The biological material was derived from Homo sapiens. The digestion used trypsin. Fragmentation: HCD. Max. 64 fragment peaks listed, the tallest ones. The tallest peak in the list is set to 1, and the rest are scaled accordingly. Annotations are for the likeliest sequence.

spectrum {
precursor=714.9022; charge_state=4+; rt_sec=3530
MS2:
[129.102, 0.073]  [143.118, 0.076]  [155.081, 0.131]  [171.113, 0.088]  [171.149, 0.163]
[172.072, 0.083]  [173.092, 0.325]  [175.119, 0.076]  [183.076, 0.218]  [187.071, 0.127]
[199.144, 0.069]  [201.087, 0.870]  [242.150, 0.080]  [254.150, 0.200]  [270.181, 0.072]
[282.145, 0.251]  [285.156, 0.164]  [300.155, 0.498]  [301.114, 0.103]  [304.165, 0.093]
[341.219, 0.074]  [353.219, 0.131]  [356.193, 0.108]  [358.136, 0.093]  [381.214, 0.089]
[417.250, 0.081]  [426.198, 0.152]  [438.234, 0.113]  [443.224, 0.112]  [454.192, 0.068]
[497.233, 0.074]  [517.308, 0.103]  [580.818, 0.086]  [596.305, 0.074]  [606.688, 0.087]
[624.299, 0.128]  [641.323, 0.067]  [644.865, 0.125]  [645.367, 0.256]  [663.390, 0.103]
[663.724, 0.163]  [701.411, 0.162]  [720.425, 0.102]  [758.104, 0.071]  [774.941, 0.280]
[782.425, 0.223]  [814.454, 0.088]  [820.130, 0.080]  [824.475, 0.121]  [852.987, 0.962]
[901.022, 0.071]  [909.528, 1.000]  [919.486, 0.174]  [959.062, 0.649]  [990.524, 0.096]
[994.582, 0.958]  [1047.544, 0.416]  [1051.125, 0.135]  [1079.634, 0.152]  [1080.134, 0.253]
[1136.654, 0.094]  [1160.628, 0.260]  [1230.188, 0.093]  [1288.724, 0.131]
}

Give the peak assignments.
175.119 y1, 517.308 y4, 645.367 y5, 782.425 y6, 919.486 y7, 990.524 y8, 1047.544 y9, 1160.628 y10, 580.818 y10++, 1288.724 y11, 644.865 y11++, 701.411 y12++, 774.941 y13++, 824.475 y14++, 852.987 y15++, 909.528 y16++, 606.688 y16+++, 959.062 y17++, 994.582 y18++, 663.390 y18+++, 1051.125 y19++, 1079.634 y20++, 1136.654 y21++, 758.104 y21+++, 820.130 y23+++, 201.087 b2, 300.155 b3, 814.454 b24+++, 901.022 y16-NH3++, 183.076 b2-H2O, 282.145 b3-H2O, 381.214 b4-H2O, 438.234 b5-H2O, 173.092 a2, 143.118 int. AV-CO, 171.113 int. AV, 171.149 int. VV-CO, 172.072 int. NG, 187.071 int. GE, 199.144 int. VV, 242.150 int. LQ, 270.181 int. AVV, 285.156 int. NGL, 301.114 int. GEN, 304.165 int. GVF, 341.219 int. GLAV, 356.193 int. NGLA, 358.136 int. GENG, 417.250 int. IGVF, 663.724 y18+++ isotope, 1080.134 y20++ isotope

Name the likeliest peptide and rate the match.
EAVVGENGLAVIGVFLKLGAHHQTLQR
Conf.: 0.99
Alternative assignments: none found

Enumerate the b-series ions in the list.
b2, b3 and b24.

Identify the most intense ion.
At m/z 909.528 the ion is y16++, which denotes the last 16 residues (IGVFLKLGAHHQTLQR), charge 2+.

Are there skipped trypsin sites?
The peptide has 1, after K17.

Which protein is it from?
Carbonic anhydrase 5A, mitochondrial (CA5A, P35218), residues 169 to 195.